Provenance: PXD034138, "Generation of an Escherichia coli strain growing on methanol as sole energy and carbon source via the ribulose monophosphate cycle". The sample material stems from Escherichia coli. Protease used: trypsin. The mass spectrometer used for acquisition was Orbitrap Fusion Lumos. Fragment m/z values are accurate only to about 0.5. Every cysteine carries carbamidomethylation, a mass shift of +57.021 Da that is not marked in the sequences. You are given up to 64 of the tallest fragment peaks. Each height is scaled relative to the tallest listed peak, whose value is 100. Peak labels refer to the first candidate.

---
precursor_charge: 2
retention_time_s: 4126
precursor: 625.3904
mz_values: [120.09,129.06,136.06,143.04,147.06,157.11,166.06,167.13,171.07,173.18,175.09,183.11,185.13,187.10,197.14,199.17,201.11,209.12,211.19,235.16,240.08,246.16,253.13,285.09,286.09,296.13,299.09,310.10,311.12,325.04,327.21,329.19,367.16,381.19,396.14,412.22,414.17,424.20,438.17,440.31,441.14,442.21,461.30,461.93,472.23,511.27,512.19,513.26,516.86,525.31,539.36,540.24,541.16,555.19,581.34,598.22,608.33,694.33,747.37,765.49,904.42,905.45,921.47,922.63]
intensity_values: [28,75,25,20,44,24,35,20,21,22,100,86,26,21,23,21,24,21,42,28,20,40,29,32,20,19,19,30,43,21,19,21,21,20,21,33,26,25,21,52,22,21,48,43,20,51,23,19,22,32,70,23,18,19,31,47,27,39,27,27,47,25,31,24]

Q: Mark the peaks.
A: 157.11: y1-H2O, 173.18: a2, 175.09: y1, 183.11: b2-H2O, 201.11: b2, 311.12: b3-H2O, 329.19: b3, 461.30: y8^2, 525.31: y9^2, 539.36: b5, 540.24: b5+i, 598.22: y5, 921.47: y8

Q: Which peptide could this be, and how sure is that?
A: VTQPIIGPLRR (0.99)

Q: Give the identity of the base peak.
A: The annotation at m/z 175.09 is y1, which stands for the last residue (R), charge 1+.

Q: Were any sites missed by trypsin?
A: The enzyme failed to cut after R10, giving a count of 1.